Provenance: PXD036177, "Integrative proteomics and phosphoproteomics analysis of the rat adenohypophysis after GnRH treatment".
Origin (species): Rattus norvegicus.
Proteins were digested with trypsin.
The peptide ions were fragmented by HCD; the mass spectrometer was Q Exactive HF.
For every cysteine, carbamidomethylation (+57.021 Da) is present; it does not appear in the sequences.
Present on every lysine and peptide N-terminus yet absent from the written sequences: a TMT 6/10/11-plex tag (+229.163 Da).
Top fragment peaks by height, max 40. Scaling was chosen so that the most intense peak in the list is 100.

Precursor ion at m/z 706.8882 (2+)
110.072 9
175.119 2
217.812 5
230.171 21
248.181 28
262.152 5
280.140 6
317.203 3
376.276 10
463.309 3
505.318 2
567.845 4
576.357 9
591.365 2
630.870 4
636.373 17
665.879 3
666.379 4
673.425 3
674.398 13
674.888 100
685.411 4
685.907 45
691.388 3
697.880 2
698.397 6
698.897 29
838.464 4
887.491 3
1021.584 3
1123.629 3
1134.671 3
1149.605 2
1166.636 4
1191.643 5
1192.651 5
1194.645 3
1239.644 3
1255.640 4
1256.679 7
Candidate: SMM[+15.9949]NLQSK
ID confidence: 55%
Competing matches: SM[+15.9949]MNLQSK (35%)
Same sequence; the site is what is uncertain.
Protein match: DNA topoisomerase 1 (Top1, Q9WUL0); Neutral mass: 1411.762 Da
Ion assignments (first sequence):
230.17	intact tag
317.20	b1
376.28	y1
463.31	y2
591.37	y3
674.89	precursor-CH4SO^2
697.88	precursor-H2O^2